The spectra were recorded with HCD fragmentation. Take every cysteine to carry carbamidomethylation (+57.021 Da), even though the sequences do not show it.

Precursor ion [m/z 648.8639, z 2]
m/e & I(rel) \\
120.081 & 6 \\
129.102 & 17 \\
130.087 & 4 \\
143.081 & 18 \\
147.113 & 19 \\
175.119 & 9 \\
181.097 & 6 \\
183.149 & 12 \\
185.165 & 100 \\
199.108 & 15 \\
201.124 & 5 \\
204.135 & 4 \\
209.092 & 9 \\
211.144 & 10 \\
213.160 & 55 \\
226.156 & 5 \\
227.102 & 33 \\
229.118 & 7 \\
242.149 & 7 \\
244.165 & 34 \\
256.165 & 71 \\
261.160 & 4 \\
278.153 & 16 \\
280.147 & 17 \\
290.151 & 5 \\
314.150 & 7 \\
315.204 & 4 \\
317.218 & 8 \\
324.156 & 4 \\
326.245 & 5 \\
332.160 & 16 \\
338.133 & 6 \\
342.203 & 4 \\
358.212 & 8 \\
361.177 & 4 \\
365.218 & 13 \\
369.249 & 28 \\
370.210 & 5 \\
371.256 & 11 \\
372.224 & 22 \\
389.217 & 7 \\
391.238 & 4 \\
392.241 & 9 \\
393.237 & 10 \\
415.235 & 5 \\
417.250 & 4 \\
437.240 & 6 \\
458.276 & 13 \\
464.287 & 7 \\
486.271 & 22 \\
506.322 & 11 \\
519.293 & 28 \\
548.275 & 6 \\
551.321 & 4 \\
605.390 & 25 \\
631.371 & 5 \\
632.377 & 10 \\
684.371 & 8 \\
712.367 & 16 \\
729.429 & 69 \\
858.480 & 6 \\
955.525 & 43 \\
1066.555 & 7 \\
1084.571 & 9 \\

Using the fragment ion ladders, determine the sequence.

At charge 2+, a precursor m/z of 648.8639 gives a neutral mass of 1295.713 Da.

Beginning at water plus a proton (19.018), read the y ions from the C-terminus:
y1 147.113: +128.095 = K
y2 244.165: +97.052 = P
y3 315.204: +71.039 = A
y4 372.224: +57.020 = G
y5 519.293: +147.069 = F
y6 632.377: +113.084 = L/I
y7 729.429: +97.052 = P
y8 858.480: +129.051 = E
y9 955.525: +97.045 = P
y10 1084.571: +129.046 = E
The gap from the last y ion to the whole peptide (MH+) is 212.15, which corresponds to a mass that would fit L/I + V

The b ladder begins at 1.007 (a proton) and is read from the N-terminus:
b2 213.160: +212.153 = a mass that would fit L/I + V
b3 342.203: +129.043 = E

What the steps support is [gap 212.153]EPEPLFGAPK; they leave the rest open. L is written for L/I.

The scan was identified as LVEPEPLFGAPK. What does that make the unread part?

The gap of 212.153 is LV, calculated 212.152.
The whole peptide comes to 1295.713 Da, against 1295.713 measured.

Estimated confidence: confident, 99%
Fragment annotation: [(185.17, "a2"), (729.43, "y7"), (213.16, "b2"), (955.53, "y9"), (244.17, "y2"), (227.10, "internal EP"), (519.29, "y5"), (372.22, "y4"), (486.27, "internal PLFGA"), (147.11, "y1"), (129.10, "y1-H2O"), (199.11, "internal EP-CO"), (365.22, "y7++"), (183.15, "internal PL-CO"), (211.14, "internal PL"), (632.38, "y6"), (209.09, "internal EP-H2O"), (1084.57, "y10"), (358.21, "internal PLF"), (389.22, "internal LFGA"), (229.12, "internal VE"), (1066.56, "y10-H2O"), (437.24, "internal PEPL"), (858.48, "y8"), (120.08, "F immonium"), (226.16, "y2-H2O"), (201.12, "internal VE-CO"), (415.24, "internal PLFG"), (324.16, "internal PEP"), (261.16, "internal LF"), (342.20, "b3"), (130.09, "y1-NH3"), (315.20, "y3")]